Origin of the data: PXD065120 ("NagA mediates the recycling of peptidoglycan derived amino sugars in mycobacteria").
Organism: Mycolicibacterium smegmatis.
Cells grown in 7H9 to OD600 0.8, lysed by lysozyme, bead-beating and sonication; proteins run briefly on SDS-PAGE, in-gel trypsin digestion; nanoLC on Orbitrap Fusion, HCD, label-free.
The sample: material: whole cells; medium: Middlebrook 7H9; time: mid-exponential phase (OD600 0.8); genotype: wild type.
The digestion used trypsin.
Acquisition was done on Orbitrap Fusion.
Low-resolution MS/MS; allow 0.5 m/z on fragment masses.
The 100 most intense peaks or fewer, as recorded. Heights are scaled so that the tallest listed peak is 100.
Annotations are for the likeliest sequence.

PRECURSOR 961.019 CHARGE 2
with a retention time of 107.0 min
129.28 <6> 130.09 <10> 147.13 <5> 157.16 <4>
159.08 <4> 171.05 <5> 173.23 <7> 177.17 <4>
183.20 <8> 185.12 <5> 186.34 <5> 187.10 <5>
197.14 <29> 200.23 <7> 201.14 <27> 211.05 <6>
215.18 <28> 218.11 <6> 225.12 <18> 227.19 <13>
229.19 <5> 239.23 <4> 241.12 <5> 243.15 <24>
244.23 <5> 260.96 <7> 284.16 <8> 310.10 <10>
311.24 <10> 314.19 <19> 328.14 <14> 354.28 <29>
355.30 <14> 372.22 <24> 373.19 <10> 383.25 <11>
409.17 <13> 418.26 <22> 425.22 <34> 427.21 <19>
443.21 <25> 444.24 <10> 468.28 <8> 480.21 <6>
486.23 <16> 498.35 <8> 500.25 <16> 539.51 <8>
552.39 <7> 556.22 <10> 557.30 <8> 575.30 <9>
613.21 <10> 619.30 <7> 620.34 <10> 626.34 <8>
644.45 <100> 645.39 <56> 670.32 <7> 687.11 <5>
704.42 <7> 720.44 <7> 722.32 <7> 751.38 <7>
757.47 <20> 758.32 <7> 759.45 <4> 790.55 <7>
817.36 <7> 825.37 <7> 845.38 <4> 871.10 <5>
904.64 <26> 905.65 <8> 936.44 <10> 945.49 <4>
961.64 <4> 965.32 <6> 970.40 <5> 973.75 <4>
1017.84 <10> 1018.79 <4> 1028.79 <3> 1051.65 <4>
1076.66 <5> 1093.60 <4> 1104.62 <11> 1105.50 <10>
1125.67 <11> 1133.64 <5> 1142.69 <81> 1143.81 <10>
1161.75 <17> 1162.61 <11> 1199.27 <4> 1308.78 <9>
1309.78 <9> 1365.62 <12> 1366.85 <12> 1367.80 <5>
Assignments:
147.13  y1
218.11  y2
418.26  y4
644.45  y6
757.47  y7
904.64  y8
1104.62  y10
1161.75  y11
1308.78  y12
243.15  b2
372.22  b3
443.21  b4
556.22  b5
613.21  b6
817.36  b8
130.09  y1-NH3
200.23  y2-H2O
201.14  y2-NH3
626.34  y6-H2O
225.12  b2-H2O
354.28  b3-H2O
425.22  b4-H2O
215.18  a2
444.24  b4 isotope
645.39  y6 isotope
758.32  y7 isotope
905.65  y8 isotope
1105.50  y10 isotope
1162.61  y11 isotope
1309.78  y12 isotope
Putative peptide: EIEALGFGSLFLPETVAK (99%)
Modified residues: none
Chemical formula: C90H141N19O27
Theoretical neutral mass: 1920.0244 Da
Explained intensity: 49%
Backbone bonds with an ion: 13 of 17
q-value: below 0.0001
Order taken from the database: E1-I2, S9-L10, P13-E14, T15-V16